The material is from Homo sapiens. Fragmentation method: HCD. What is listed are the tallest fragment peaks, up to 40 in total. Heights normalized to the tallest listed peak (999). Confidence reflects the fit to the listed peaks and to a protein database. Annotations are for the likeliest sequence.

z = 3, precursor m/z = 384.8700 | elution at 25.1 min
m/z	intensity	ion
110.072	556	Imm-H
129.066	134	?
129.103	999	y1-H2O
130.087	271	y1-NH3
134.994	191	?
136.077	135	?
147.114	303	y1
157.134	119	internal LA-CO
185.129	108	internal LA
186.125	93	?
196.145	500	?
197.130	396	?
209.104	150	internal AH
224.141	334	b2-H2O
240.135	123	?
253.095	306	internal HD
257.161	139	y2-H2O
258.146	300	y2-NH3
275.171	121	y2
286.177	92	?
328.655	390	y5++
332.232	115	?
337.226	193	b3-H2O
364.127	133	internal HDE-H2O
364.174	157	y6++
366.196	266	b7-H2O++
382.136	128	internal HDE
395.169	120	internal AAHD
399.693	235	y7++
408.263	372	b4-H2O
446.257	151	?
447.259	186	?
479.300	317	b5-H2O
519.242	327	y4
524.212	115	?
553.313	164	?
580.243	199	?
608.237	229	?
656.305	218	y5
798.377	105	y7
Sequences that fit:
1. QLLAAHDEQK	90%
PTMs: none | Precursor error: -4.6 ppm | Matched intensity: 70% | Bonds covered: 6 of 9 | Measured neutral mass: 1151.588 Da | Order not shown by the fragments: Q1-L3, D7-E8